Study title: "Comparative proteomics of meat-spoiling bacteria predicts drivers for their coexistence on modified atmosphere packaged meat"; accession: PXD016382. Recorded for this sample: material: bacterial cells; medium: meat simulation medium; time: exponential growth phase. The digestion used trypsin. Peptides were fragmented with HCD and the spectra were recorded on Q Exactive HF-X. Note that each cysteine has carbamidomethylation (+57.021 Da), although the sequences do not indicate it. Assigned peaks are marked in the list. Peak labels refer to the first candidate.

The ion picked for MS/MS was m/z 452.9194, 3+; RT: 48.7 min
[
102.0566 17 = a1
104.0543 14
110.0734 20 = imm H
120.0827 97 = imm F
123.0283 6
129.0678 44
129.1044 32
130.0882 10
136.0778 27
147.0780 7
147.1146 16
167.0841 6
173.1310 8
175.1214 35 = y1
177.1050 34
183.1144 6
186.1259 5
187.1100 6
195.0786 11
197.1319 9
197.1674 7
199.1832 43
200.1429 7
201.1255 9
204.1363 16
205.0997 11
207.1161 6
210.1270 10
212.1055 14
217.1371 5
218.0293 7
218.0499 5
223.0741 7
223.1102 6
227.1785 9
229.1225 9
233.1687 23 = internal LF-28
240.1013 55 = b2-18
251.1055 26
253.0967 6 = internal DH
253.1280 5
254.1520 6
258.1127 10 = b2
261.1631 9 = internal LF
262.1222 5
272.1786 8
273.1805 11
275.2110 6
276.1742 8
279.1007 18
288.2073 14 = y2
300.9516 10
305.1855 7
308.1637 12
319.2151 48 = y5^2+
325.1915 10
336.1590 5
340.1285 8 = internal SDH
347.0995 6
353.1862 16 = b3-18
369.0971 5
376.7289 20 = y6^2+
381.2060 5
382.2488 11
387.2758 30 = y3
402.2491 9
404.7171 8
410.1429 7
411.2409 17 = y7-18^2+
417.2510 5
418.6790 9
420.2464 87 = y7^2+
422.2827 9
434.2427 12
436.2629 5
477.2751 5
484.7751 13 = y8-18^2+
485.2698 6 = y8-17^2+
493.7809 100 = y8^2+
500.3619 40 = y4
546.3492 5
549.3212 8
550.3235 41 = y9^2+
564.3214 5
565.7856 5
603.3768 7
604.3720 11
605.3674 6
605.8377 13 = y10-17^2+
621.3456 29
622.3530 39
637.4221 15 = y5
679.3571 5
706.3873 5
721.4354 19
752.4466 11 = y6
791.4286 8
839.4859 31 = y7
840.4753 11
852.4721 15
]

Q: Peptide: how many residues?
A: Number of residues: 11.

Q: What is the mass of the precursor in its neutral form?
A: Taking the proton mass 1.00728 off the m/z and then multiplying by 3 gives 1355.736 Da.

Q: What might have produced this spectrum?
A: EQLFSDHLVIR
Confidence in the match: firm